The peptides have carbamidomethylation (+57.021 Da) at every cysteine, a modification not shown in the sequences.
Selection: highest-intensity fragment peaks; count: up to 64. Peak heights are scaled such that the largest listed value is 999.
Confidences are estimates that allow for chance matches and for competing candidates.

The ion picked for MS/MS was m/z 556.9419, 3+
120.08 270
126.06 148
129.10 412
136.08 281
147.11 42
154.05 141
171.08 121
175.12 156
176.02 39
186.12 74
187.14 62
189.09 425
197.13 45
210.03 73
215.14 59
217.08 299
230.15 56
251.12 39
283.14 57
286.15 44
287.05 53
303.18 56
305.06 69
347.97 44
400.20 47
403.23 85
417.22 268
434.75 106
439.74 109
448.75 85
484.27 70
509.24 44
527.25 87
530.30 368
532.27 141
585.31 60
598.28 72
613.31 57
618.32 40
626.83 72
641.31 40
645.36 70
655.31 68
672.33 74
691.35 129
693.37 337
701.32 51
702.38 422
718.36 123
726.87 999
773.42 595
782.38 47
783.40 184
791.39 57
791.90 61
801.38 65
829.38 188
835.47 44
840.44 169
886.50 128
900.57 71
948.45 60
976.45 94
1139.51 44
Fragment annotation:
- y12 2+, 726.87
- a2, 189.09
- y4, 530.30
- y5, 693.37
- b2, 217.08
- Y immonium, 136.08
- F immonium, 120.08
- y3, 417.22
- b8, 829.38
- y6, 840.44
- y1, 175.12
- y11 2+, 691.35
- y12-NH3 2+, 718.36
- b9, 976.45
- y10 2+, 626.83
- a8, 801.38
- y13 2+ M+1, 791.90
- a9, 948.45
- y13 2+, 791.39
- y2, 303.18
- b7, 701.32
- y3-NH3, 400.20
- y13-H2O 2+, 782.38
- y2-NH3, 286.15
- b10, 1139.51
- y10-NH3 2+, 618.32
Putative peptide: SEAERAGQFYINQR (high)
Calculated monoisotopic mass: 1667.8016 Da
Precursor mass error: +1.4 ppm
Explained intensity: 53%
Cleavages seen: 11 of 13
Source protein: Small ribosomal subunit protein uS2 (rpsB, P66543)
Protein positions: 82-95
Taxon: Staphylococcus aureus
Measured neutral mass: 1667.804 Da
Order not shown by the fragments: R5-G7

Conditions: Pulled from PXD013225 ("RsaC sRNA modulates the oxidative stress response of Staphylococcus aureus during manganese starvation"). Derived from Staphylococcus aureus. Sample conditions: material: cytoplasmic proteins; method: label-free nanoLC-MS/MS. The enzyme used for digestion was trypsin.